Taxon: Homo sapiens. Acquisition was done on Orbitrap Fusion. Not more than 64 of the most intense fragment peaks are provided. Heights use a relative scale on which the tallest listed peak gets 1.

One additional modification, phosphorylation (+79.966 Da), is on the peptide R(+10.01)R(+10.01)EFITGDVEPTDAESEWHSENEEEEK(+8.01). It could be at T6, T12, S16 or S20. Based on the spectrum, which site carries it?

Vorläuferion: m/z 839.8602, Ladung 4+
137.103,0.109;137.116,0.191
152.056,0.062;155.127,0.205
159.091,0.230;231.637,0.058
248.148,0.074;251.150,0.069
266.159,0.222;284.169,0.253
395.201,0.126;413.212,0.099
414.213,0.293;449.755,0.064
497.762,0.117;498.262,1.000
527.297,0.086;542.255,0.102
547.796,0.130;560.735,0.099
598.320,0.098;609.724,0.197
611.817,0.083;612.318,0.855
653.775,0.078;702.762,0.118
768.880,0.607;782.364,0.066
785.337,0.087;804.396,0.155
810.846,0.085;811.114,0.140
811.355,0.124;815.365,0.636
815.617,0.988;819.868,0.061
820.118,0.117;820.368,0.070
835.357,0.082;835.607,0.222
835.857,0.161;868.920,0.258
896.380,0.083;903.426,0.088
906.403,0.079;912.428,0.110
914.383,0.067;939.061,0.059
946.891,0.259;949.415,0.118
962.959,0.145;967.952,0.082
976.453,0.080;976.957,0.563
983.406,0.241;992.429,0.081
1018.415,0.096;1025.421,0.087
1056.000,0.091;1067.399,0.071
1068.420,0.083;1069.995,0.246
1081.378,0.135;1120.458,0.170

Ion evidence (y9++ at 609.724, b17++ at 976.957 and b18++ at 1069.995) fits S20, not S16. The modification must be on S20, not on T12, to fit b13++ at 768.880, b15++ at 868.920 and b17++ at 976.957. The site that agrees with b8++ at 498.262, b10++ at 612.318 and b13++ at 768.880 is S20 and not T6. The site is S20, that is, R(+10.01)R(+10.01)EFITGDVEPTDAESEWHS(+79.97)ENEEEEK(+8.01).

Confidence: near certain
Peak labels:
- 498.262: b8++
- 815.617: precursor-H3PO4++++ iso1
- 612.318: b10++
- 815.365: precursor-H3PO4++++
- 768.880: b13++
- 976.957: b17++
- 868.920: b15++
- 284.169: y2+
- 1069.995: b18++
- 983.406: y8-H3PO4+
- 159.091: W immonium
- 266.159: y2-H2O+
- 835.607: precursor-NH3++++
- 155.127: y1+
- 609.724: y9++
- 137.116: y1-H2O+
- 1120.458: y9-H3PO4+
- 835.857: precursor-NH3++++ iso1
- 804.396: b14++
- 1081.378: y8+
- 547.796: b9++
- 395.201: y3-H2O+
- 702.762: y10++
- 912.428: b16++
- 542.255: y4+
- 413.212: y3+
- 560.735: y9-H3PO4++
- 1018.415: y17-H3PO4++
- 903.426: b16-H2O++
- 785.337: y6+
- 967.952: b17-H2O++
- 835.357: precursor-H2O++++
- 653.775: y10-H3PO4++
- 1067.399: y17++
- 914.383: y7+
- 939.061: b23+++
- 231.637: b3++